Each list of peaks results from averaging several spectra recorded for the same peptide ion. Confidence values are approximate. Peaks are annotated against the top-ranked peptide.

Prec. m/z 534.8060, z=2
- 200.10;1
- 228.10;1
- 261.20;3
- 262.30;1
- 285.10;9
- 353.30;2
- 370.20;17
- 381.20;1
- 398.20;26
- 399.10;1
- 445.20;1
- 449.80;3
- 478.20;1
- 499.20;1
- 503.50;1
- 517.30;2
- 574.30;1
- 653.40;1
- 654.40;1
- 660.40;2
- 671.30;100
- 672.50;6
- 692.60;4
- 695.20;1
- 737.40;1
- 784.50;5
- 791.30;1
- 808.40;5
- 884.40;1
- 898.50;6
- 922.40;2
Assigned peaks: 671.30 y6; 398.20 b4; 370.20 a4; 285.10 b3; 898.50 y8; 784.50 y7; 808.40 b8; 261.20 y2; 449.80 y8^2; 922.40 b9; 445.20 y4; 399.10 b4 iso1
Suggested sequence: GLNIPEAINK [0.99]
PTMs: none; Formula: C47H81N13O15; Monoisotopic mass: 1067.5975 Da; Share of listed intensity explained: 84%; Source protein: Hexokinase-2 (hxk2, P50521); Protein positions: 163-172; Residues the ladder does not order: G1-L2, P5-E6, A7-I8

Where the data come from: The material is from Schizosaccharomyces pombe. The experiment used CID for fragmentation. The fragment scans are low resolution (about ±0.5 m/z).